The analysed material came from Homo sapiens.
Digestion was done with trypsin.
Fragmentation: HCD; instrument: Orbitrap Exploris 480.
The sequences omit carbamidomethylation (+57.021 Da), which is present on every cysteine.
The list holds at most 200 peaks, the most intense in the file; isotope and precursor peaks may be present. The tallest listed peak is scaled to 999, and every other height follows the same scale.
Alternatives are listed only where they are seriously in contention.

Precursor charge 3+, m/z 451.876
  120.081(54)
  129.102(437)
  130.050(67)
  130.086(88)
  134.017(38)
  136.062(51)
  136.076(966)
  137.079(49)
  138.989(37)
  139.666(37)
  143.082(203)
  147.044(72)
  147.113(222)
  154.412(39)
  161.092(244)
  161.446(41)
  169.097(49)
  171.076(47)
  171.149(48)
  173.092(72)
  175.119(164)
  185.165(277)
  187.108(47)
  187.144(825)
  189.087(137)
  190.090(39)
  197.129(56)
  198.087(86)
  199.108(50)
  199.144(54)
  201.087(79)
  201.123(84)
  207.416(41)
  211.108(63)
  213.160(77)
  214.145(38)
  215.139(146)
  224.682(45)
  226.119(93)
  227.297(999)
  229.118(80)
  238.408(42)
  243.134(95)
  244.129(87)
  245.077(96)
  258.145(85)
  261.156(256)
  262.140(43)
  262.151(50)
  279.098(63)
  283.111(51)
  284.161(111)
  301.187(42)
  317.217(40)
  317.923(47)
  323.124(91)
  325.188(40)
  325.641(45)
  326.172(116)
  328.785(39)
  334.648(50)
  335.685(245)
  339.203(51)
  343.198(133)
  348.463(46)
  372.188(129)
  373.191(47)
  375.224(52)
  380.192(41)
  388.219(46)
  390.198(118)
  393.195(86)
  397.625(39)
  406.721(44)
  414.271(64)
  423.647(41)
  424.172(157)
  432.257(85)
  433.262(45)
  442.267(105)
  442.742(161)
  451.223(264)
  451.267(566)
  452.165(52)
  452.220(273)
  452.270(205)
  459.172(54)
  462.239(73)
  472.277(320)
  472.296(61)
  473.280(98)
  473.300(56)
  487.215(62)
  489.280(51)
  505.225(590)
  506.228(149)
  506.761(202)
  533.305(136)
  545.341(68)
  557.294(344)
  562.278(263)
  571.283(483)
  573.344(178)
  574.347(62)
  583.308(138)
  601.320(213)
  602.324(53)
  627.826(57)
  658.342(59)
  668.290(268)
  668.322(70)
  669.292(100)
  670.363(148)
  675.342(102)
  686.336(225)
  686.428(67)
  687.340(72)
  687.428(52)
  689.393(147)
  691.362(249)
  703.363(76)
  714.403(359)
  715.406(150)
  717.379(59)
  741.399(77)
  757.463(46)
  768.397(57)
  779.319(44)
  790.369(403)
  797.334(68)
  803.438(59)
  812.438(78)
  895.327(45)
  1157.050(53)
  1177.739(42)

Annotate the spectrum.
129.102 = y1-H2O; 130.086 = y1-NH3; 136.076 = imm(Y); 137.079 = imm(Y) iso1; 147.113 = y1; 244.129 = y2-NH3; 261.156 = y2; 325.188 = b3-H2O; 325.641 = y5-H2O^2+; 326.172 = b3-NH3; 334.648 = y5^2+; 343.198 = b3; 372.188 = y3-H2O; 373.191 = y3-H2O iso1; 390.198 = y3; 414.271 = a4; 442.267 = b4; 459.172 = internal DVDE; 487.215 = y4-H2O; 505.225 = y4; 506.228 = y4 iso1; 557.294 = b5; 658.342 = a6; 668.290 = y5; 668.322 = b6-H2O; 669.292 = y5 iso1; 686.336 = b6; 687.340 = b6 iso1; 779.319 = y6-H2O; 797.334 = y6; 895.327 = y7-NH3

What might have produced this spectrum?
KVDVDEYDENK, 0.99

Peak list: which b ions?
b3, b4, b5 and b6.